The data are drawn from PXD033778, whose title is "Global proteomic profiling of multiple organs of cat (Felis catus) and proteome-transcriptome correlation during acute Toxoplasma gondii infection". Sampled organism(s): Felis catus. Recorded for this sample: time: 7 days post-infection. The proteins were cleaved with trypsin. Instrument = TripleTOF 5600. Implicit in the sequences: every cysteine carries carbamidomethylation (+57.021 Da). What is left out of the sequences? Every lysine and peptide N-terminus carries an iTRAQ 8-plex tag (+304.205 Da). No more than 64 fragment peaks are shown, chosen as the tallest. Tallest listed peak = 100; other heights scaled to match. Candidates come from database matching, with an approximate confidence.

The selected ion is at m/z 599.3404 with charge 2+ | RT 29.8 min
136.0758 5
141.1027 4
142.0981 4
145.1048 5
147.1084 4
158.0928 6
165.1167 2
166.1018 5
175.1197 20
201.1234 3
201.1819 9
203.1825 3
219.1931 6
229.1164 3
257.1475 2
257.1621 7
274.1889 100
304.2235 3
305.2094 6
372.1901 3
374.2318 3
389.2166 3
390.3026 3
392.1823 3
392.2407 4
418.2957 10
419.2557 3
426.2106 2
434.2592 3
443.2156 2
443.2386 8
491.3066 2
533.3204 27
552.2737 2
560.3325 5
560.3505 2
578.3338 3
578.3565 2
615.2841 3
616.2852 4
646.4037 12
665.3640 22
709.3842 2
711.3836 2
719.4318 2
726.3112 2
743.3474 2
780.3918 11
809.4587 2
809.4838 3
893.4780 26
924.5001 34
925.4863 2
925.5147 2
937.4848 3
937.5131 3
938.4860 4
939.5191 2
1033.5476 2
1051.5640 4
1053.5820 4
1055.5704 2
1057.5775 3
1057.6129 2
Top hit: IDLYDVR [99%]
Molecular formula: C47[13C]7H88N13[15N]O16
Precursor error: -3.8 ppm
Bonds covered: 6 of 6
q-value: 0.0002
Measured neutral mass: 1196.666 Da
Residues the ladder does not order: none
Labelled peaks: Y immonium at 136.08; y1-NH3 at 158.09; y1 at 175.12; y2-NH3 at 257.16; y2 at 274.19; y3-NH3 at 372.19; y3 at 389.22; a1 at 390.30; int DLY at 392.18; b1 at 418.30; b2 at 533.32; y4 at 552.27; b3 at 646.40; y5 at 665.36; y6 at 780.39; b4 at 809.46; b5 at 924.50
Apparently also in the isolation window: SVSMLDLQGDGPGGR (3+, m/z 598.31): y5 at 443.24; y7 at 615.28; b4 at 709.38; y8 at 743.35